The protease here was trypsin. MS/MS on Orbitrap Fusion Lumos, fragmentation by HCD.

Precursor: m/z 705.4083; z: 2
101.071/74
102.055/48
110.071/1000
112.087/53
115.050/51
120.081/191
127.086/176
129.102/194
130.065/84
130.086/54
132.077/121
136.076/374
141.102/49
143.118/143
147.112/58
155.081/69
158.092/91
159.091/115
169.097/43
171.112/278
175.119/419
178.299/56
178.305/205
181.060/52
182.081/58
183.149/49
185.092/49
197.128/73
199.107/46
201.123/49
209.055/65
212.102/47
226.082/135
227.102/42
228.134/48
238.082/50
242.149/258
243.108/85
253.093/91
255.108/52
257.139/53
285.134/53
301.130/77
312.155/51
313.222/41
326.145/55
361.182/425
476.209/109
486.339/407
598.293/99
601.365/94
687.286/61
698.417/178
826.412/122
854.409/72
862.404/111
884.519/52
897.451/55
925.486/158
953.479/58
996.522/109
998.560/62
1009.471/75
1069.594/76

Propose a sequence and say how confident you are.
#1 AVAVANSVPN[+0.9840]VLVR | almost certain

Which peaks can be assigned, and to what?
175.12 -> y1; 486.34 -> y4; 601.37 -> y5; 698.42 -> y6; 884.52 -> y8; 998.56 -> y9; 1069.59 -> y10; 171.11 -> b2; 242.15 -> b3; 158.09 -> y1-NH3; 143.12 -> a2; 312.16 -> internal-VPN[+0.9840]; 112.09 -> R-NH3 immonium